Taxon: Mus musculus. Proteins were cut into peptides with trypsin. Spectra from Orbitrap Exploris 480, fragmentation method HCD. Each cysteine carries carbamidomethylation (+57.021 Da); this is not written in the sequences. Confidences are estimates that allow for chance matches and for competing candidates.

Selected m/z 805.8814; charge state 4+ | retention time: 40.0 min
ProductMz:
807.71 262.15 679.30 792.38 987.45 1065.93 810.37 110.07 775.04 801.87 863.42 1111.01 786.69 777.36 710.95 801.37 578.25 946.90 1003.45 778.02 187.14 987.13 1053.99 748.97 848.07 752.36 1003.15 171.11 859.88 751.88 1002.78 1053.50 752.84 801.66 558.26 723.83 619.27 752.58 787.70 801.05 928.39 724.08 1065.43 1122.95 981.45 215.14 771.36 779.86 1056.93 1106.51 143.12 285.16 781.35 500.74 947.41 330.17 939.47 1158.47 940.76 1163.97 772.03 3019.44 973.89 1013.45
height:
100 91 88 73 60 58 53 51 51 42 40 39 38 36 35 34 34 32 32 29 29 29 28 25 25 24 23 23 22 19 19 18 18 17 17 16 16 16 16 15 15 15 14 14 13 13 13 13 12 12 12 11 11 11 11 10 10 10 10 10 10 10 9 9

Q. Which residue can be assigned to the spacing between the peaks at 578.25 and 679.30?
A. It works out to 101.05, which fits threonine (T) (residue mass 101.05).

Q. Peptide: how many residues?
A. The peptide has 29 residues.

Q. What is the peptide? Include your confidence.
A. TLDAHEDKVWGLHCSQLDDHAITGGSDSR
Confidence: 90%
Also possible: none

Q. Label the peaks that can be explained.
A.
- 262.15: y(2)
- 679.30: y(7)
- 792.38: y(8)
- 987.45: b(17)-NH3++
- 810.37: b(21)+++
- 110.07: Imm-H
- 863.42: y(9)
- 1111.01: b(19)++
- 786.69: b(20)+++
- 801.37: parent-H2O++++
- 578.25: y(6)
- 187.14: a(2)
- 987.13: b(27)+++
- 848.07: b(22)+++
- 171.11: GL internal
- 859.88: y(16)++
- 751.88: b(13)++
- 1002.78: y(27)+++
- 1053.50: b(18)++
- 558.26: y(11)++
- 619.27: y(17)+++
- 928.39: y(17)++
- 215.14: b(2)
- 779.86: y(15)++
- 1106.51: y(20)++
- 143.12: GL-CO internal
- 500.74: y(10)++
- 330.17: b(3)
- 940.76: y(25)+++
- 1013.45: y(19)++

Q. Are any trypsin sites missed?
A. 1, after K8.